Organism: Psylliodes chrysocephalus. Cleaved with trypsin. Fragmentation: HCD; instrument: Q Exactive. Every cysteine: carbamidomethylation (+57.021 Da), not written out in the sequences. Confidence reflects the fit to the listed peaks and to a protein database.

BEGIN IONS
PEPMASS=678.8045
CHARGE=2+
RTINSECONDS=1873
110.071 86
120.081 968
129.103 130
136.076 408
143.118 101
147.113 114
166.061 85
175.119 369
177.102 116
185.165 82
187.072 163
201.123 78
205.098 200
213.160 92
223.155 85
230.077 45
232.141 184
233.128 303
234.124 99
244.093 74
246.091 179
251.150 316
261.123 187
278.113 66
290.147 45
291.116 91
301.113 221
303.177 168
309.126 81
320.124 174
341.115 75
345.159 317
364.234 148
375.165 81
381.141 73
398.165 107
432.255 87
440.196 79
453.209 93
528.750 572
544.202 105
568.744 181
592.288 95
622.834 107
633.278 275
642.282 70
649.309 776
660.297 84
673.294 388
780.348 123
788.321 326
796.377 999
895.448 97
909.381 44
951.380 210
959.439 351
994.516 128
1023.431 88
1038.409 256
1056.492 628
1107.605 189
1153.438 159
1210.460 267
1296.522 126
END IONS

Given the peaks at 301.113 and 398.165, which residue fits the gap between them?
Gap 97.052: proline (P), residue mass 97.053.

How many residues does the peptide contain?
12 residues.

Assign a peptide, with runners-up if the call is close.
ADNPYFGCTVGR
Est. probability: 99%
Runners-up: none

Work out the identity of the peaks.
{"imm. F": 120.081, "imm. Y": 136.076, "y1": 175.119, "b2": 187.072, "internal-TV": 201.123, "internal-DN": 230.077, "y2": 232.141, "internal-PY-28": 233.128, "internal-PY": 261.123, "b3": 301.113, "internal-NPY": 375.165, "b4-17": 381.141, "b4": 398.165, "y4": 432.255, "y9^2+": 528.750, "b5-17": 544.202, "y5": 592.288, "y6": 649.309, "y7": 796.377, "y8": 959.439, "y9": 1056.492}
Further peaks fit a co-eluting peptide: FGDSYDGYYDR (2+), giving b2 205.098, y2 290.147, b3 320.124, y3 453.209, y5 673.294, y6 788.321, y7 951.380, y8 1038.409, y9 1153.438, y10 1210.460